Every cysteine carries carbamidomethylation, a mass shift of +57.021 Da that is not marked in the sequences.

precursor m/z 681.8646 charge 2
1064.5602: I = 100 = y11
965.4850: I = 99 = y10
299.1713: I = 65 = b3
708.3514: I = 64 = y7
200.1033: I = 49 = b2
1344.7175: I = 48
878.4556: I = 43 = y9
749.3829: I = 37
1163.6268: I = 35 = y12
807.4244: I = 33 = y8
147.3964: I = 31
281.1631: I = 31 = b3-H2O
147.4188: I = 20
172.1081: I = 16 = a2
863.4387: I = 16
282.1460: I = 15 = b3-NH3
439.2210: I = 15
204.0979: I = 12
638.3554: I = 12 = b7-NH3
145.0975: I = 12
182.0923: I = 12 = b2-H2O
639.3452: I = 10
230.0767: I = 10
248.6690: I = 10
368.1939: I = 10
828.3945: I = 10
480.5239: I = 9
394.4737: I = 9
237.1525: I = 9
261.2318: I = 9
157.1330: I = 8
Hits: {"QAVVSAVTANSSTK": "90%"}
Precursor mass error: -0.3 ppm | Share of listed intensity explained: 67% | Bond coverage: 6 of 13 | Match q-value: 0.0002 | Precursor neutral mass: 1361.715 Da

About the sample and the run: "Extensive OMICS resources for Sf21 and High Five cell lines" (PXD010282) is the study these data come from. Organisms in this study: Spodoptera frugiperda and Trichoplusia ni. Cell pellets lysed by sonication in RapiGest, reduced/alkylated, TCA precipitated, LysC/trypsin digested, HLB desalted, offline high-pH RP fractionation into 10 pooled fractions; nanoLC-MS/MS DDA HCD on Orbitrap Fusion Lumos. The sample: strain: High Five; material: cells; extract: tryptic peptides, high pH reversed-phase prefractionated; method: MaxQuant Andromeda peak list, HCD FTMS. Proteolysis was carried out with trypsin. Fragment m/z values are singly charged equivalents where a charge could be assigned, and as recorded otherwise.